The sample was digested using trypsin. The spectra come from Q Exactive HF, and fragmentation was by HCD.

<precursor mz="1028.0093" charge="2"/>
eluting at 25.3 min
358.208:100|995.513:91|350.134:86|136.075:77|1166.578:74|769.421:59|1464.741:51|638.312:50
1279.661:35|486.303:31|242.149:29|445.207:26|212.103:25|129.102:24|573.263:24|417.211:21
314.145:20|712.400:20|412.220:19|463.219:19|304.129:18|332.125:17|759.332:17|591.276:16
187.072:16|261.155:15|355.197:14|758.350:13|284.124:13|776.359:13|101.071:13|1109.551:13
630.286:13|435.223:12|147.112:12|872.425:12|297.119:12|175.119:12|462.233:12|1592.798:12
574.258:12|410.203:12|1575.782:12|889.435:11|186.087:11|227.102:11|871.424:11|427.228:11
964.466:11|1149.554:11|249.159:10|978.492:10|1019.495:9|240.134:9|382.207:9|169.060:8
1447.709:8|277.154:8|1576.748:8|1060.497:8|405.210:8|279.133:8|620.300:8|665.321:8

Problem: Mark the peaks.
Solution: 147.11 y1 +K | 261.16 y2 +N | 358.21 y3 +P | 486.30 y4 +K | 712.40 y6 +PE | 769.42 y7 +G | 995.51 y9 +PE | 1109.55 y10 +N | 1166.58 y11 +G | 1279.66 y12 +I | 1464.74 y14 +GQ | 1592.80 y15 +Q | 187.07 b2 +EG | 350.13 b3 +Y | 463.22 b4 +L | 591.28 b5 +Q | 776.36 b7 +GQ | 889.44 b8 +I | 1060.50 b10 +GN | 129.10 y1-H2O | 978.49 y9-NH3 | 1149.55 y11-NH3 | 1447.71 y14-NH3 | 1575.78 y15-NH3 | 169.06 b2-H2O | 332.13 b3-H2O | 445.21 b4-H2O | 573.26 b5-H2O | 630.29 b6-H2O | 758.35 b7-H2O | 759.33 b7-NH3 | 871.42 b8-H2O | 435.22 a4 | 1019.50 parent-NH3++ | 186.09 internal QG | 212.10 internal NP | 227.10 internal PE | 242.15 internal LQ | 249.16 internal YL-CO | 277.15 internal YL | 284.12 internal PEG | 314.15 internal QGQ | 355.20 internal PEK | 382.21 internal IGNP | 405.21 internal YLQ | 412.22 internal GPEK | 427.23 internal LQGQ | 462.23 internal GYLQ | 638.31 internal PEGPEK | 101.07 imm. Q | 136.08 imm. Y | 872.43 b8-H2O 13C

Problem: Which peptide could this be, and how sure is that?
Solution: EGYLQGQIGNPEGPEKPNK
Confidence: 99%